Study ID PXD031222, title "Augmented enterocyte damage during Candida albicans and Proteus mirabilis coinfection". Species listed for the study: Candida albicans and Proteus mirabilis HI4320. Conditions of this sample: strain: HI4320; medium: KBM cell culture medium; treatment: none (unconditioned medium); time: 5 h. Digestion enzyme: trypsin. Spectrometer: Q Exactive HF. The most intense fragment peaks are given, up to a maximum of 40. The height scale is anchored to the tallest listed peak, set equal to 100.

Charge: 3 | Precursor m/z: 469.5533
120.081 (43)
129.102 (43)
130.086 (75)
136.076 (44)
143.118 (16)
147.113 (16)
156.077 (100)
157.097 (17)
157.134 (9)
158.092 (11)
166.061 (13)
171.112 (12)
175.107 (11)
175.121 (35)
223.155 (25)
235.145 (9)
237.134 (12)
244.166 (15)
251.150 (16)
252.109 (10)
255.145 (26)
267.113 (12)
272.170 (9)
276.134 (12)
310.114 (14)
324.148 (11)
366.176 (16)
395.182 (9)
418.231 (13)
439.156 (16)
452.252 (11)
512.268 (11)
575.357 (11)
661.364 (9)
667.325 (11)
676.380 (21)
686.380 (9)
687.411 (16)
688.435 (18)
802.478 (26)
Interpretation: TTGDHEVHFQVH [toss-up]
Assigned peaks:
156.077,y1
120.081,Imm-F
255.145,y2
366.176,y3-NH3
439.156,int. GDHE
310.114,int. GDH
237.134,y2-H2O
175.107,a2
667.325,y5